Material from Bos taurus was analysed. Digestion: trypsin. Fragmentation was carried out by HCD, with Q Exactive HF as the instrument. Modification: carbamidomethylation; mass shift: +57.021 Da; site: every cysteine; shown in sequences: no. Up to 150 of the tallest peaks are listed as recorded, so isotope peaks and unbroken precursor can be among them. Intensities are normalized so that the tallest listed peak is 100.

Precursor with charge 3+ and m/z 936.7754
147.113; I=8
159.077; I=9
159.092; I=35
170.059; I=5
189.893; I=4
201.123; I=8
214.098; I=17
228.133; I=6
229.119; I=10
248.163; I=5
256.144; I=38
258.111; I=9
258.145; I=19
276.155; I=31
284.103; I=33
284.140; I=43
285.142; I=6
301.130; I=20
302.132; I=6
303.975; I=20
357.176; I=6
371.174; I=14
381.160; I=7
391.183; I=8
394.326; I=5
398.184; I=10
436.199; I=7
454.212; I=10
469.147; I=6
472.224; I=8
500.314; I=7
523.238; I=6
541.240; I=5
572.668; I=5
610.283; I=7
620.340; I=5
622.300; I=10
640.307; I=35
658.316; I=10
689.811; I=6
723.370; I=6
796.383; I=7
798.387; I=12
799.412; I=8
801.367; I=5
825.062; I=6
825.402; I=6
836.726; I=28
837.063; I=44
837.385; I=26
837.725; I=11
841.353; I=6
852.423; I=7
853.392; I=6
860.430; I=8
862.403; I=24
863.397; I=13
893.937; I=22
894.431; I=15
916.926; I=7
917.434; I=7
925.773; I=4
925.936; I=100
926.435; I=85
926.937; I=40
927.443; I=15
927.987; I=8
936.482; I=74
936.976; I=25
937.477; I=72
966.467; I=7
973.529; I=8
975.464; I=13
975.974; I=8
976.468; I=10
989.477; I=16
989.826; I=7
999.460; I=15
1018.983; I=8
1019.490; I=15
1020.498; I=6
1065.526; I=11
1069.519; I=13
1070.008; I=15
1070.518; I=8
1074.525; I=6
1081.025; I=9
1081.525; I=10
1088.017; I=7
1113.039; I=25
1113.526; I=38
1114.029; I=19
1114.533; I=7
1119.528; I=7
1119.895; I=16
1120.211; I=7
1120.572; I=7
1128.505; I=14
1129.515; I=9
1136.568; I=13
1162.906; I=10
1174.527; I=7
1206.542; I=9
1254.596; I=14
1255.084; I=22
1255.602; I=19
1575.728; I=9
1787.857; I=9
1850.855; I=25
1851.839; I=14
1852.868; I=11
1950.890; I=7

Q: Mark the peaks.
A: 147.113 is y1, 159.092 is imm. W, 228.133 is int(AGV), 258.145 is y2-H2O, 276.155 is y2, 284.103 is b2-NH3, 301.130 is b2, 302.132 is b2 13C, 371.174 is int(PWS), 381.160 is b3-NH3, 391.183 is y3, 398.184 is b3, 472.224 is int(PWST), 723.370 is int(PYTTFI), 841.353 is b7-H2O, 862.403 is y8, 893.937 is y16-CH4SO++, 894.431 is y16-CH4SO++ 13C, 916.926 is y16-H2O++, 917.434 is y16-H2O++ 13C, 925.936 is y16++, 926.435 is y16++ 13C, 926.937 is y16++ 13C2, 927.443 is y16++ 13C3, 966.467 is y17-H2O++, 975.464 is y17++, 975.974 is y17++ 13C, 976.468 is y17++ 13C2, 999.460 is y9, 1018.983 is y18++, 1019.490 is y18++ 13C, 1069.519 is y19++, 1081.025 is y20-CH4SO++, 1081.525 is y20-CH4SO++ 13C, 1113.039 is y20++, 1128.505 is y10, 1129.515 is y10 13C, 1254.596 is y22++, 1850.855 is y16

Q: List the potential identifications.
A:
* WNPWSTSVPYTTFIEHPM[Oxidation]AGVDEK	almost certain

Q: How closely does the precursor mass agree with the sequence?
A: By calculation the m/z is 936.7706, which means an error of +5.1 ppm.

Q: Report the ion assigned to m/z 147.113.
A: The annotation at m/z 147.113 is y1, which stands for the last residue (K), charge 1+.

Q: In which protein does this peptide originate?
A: Tumor protein p63-regulated gene 1-like protein (TPRG1L, Q32LJ4), residues 182 to 205.